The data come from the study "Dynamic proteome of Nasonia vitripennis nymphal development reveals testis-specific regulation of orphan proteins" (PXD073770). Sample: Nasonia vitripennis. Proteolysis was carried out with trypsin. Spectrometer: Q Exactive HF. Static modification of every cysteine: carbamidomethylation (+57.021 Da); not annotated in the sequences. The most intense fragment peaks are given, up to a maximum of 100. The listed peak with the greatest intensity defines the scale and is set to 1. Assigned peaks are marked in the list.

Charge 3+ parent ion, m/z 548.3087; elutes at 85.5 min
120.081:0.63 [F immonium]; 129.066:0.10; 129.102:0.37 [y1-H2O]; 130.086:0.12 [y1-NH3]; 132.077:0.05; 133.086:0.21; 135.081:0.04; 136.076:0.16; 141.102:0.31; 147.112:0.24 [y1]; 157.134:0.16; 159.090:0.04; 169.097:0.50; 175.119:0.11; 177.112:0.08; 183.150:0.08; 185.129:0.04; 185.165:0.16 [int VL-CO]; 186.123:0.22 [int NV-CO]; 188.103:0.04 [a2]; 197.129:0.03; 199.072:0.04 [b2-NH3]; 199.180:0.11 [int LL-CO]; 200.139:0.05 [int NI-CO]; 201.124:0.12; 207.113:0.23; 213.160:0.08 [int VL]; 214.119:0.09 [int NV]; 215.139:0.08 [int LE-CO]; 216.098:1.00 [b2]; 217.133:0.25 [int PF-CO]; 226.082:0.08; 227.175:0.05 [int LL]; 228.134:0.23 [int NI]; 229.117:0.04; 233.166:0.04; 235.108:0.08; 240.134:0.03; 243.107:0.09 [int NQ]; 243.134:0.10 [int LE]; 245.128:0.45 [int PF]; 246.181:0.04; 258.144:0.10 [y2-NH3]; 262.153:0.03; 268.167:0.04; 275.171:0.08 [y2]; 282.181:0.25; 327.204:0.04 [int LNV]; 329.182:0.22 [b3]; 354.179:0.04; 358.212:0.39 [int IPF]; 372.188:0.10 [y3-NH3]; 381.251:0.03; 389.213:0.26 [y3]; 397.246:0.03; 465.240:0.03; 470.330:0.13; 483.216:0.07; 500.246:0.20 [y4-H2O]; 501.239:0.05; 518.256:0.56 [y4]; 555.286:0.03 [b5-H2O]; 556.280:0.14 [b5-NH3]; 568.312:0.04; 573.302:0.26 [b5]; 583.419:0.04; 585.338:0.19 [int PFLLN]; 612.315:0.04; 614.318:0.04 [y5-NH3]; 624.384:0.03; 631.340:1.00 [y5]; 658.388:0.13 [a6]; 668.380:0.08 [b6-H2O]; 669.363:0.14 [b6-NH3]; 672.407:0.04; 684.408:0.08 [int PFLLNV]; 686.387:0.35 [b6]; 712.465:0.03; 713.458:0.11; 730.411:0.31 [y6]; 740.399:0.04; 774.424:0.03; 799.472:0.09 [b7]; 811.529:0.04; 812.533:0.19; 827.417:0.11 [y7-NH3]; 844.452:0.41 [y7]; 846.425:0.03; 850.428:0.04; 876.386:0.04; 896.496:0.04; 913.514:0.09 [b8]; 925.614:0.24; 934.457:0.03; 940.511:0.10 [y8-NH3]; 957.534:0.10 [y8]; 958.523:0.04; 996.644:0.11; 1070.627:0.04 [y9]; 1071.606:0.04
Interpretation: TNIPFLLNVLENQK
ID confidence: secure, 99%
Runners-up: none in contention
Monoisotopic mass: 1641.9090 Da | Precursor error: -2.9 ppm | Cleavages seen: 11 of 13 | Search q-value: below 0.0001 | Source protein: Pyruvate carboxylase (100115516, A0A7M7TEM9) | Protein positions: 457-470 | Organism: Nasonia vitripennis